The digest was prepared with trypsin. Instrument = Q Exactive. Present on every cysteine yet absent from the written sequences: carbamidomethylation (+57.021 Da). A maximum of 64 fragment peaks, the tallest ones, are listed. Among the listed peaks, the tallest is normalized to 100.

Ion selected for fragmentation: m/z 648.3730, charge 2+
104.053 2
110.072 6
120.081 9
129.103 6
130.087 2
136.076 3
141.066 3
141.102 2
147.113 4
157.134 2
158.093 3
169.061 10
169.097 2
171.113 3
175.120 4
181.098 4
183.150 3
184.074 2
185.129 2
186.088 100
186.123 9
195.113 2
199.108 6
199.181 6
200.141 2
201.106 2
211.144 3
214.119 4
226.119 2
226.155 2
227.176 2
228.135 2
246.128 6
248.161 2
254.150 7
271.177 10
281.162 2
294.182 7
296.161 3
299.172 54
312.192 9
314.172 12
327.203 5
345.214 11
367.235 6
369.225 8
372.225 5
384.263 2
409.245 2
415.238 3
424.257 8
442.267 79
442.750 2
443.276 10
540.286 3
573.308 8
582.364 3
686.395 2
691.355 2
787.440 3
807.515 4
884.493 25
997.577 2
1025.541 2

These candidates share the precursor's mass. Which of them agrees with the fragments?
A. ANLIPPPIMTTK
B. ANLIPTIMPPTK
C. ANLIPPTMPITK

B fits best. A count of matched b and y ions gives 8 for A, 12 for B and 8 for C.

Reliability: firm
Explained peaks:
- immonium M, 104.053
- y1-H2O, 129.103
- y1-NH3, 130.087
- y1, 147.113
- a2, 158.093
- b2-NH3, 169.061
- internal PT-CO, 171.113
- internal PT-H2O, 181.098
- internal IP-CO, 183.150
- b2, 186.088
- internal PP, 195.113
- internal PT, 199.108
- internal LI-CO, 199.181
- internal NL-CO, 200.141
- internal IP, 211.144
- internal LI, 227.176
- internal NL, 228.135
- y2, 248.161
- a3, 271.177
- b3-H2O, 281.162
- internal IPT-H2O, 294.182
- internal PPT, 296.161
- b3, 299.172
- internal IPT, 312.192
- y3-H2O, 327.203
- y3, 345.214
- y4-H2O, 424.257
- y4, 442.267
- y8²⁺, 442.750
- internal PTIMP, 540.286
- y5, 573.308
- y6, 686.395
- y7, 787.440
- y8, 884.493
- y9, 997.577